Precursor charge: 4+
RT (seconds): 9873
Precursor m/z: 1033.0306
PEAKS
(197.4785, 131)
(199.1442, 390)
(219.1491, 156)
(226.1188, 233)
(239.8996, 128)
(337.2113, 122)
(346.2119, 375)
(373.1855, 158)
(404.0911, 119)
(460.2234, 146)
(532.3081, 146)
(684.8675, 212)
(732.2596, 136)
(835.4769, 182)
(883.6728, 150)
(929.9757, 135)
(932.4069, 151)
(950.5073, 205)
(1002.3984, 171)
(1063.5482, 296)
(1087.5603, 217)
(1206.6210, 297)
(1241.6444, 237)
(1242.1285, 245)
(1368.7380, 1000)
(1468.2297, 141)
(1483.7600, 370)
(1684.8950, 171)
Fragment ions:
y7 835.4769
y8 +D 950.5073
y9 +H 1087.5603
y12 +PLA 1368.7380
y12++ 684.8675
y13 +D 1483.7600
y20++ 1063.5482
y24++ 1241.6444
b2 +VV 199.1442
b3 +F 346.2119
b5 +VS 532.3081
internal PQ 226.1188
internal PQF 373.1855
Sequence: VVFVSPQFSSAQADAIAGDIGGQTVTVDPLAHDYAANLRK, 90%
Chemical formula: C183H286N50O59; Precursor mass error: +0.4 ppm; Bond coverage: 10 of 39; Species: Chlorobaculum tepidum; Order not shown by the fragments: V4-S5, P6-I16, A17-I20, G21-V27, P29-A31, Y34-K40

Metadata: Taxon: Chlorobaculum tepidum TLS. The sample: material: whole cell lysate; time: 40 hours post incubation. The peptides result from digestion with trypsin. For these spectra the fragmentation method was HCD.